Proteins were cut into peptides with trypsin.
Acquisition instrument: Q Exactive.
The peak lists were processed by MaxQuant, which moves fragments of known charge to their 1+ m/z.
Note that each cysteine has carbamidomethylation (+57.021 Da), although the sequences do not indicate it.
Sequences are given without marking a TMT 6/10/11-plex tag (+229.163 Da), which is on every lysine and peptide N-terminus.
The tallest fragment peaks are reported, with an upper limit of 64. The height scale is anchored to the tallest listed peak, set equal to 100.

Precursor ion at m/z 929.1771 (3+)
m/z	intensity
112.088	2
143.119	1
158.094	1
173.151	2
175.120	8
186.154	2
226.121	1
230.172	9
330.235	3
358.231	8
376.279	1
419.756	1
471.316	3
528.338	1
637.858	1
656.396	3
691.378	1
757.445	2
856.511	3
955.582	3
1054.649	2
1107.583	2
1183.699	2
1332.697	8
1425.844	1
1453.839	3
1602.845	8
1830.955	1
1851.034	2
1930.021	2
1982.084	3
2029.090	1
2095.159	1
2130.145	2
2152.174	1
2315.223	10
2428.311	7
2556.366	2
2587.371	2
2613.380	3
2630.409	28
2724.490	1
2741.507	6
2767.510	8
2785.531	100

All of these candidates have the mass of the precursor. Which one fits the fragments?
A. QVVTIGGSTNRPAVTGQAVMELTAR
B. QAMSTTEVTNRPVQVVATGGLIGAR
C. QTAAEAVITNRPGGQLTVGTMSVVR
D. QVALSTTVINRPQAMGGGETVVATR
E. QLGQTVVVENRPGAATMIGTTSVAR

E

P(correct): 99%
Peak assignments: y1 = 175.120 | y7 = 691.378 | y11 = 1107.583 | y14 = 1332.697 | y16 = 1602.845 | y18 = 1830.955 | y19 = 1930.021 | y20 = 2029.090 | y21 = 2130.145 | y23 = 2315.223 | y24 = 2428.311 | b1 = 358.231 | b2 = 471.316 | b3 = 528.338 | b4 = 656.396 | b5 = 757.445 | b6 = 856.511 | b7 = 955.582 | b8 = 1054.649 | b9 = 1183.699 | b11 = 1453.839 | b16 = 1851.034 | b17 = 1982.084 | b18 = 2095.159 | b19 = 2152.174 | y1-NH3 = 158.094 | a1 = 330.235 | a11 = 1425.844 | precursor = 2785.531 | int(PGA) = 226.121 | immonium R-NH3 = 112.088 | cleaved tag = 230.172